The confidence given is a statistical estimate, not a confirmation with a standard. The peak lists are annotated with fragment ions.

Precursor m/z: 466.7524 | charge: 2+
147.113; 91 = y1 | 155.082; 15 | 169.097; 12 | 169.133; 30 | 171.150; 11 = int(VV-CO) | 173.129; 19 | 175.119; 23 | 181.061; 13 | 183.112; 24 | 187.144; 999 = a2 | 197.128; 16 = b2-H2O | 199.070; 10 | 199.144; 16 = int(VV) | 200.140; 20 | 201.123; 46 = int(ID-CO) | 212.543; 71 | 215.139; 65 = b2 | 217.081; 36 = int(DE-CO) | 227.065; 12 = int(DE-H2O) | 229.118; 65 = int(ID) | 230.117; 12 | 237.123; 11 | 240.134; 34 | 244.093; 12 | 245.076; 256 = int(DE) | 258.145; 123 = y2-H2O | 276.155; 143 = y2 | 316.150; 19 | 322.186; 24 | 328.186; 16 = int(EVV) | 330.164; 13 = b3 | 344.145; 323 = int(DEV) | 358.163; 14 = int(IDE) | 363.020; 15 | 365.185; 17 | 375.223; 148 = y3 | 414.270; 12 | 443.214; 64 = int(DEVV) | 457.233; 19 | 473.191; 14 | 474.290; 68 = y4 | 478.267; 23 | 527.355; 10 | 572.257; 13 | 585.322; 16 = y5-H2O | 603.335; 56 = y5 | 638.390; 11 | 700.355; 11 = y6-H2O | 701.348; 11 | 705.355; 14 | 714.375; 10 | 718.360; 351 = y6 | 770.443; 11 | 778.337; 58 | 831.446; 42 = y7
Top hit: TIDEVVEK, 99%
Precursor error: +4.3 ppm
Matched intensity: 84%
Bonds covered: 7 of 7
Source protein: Presequence protease, mitochondrial (PITRM1, Q5JRX3)
Position in protein: 411-418
Observed mass: 931.490 Da
Order not shown by the fragments: none

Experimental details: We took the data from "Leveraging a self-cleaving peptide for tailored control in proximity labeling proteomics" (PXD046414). The sample analysed here came from Homo sapiens. Experimental condition: material: cells; extract: streptavidin pull-down of biotinylated proteins. Digestion of the proteins employed trypsin. Analysis was carried out on Q Exactive HF. The software merged each recognised isotope cluster into one peak at charge 1.